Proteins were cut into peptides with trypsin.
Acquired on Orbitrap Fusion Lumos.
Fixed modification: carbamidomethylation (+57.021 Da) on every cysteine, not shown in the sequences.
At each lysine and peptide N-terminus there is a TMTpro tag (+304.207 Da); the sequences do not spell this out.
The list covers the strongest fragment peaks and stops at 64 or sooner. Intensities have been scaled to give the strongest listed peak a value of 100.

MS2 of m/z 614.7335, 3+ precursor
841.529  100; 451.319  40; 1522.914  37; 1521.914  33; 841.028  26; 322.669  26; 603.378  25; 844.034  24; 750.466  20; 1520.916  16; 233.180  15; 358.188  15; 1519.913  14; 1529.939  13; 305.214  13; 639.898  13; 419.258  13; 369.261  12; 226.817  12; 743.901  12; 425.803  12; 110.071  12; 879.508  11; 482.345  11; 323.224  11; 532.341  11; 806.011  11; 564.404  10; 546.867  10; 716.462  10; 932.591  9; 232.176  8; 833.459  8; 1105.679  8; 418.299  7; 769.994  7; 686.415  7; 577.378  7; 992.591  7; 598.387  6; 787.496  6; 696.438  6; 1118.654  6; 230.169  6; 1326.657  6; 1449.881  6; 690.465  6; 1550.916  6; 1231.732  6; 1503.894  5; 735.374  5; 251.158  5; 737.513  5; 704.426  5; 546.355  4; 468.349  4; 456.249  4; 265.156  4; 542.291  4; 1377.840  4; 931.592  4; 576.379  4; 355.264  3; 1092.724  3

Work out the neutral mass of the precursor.
Take the m/z, subtract 1.00728, multiply what remains by 3, and you get 1841.179 Da.

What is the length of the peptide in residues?
Residues: 8.

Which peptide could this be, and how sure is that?
KLLEGELK, probability 99%

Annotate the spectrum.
{"y1+": 451.32, "y2+": 564.40, "y4+": 750.47, "y5+": 879.51, "y6+": 992.59, "y7+": 1105.68, "b1+": 737.51, "b1++": 369.26, "b2++": 425.80, "b3++": 482.35, "b4+": 1092.72, "b4++": 546.87, "b6++": 639.90, "b7++": 696.44, "whole tag": 305.21}

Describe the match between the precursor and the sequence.
The calculated m/z equals 614.7342; accordingly, the error equals -1.1 ppm.

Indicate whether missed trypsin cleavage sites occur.
1 left uncut: after K1.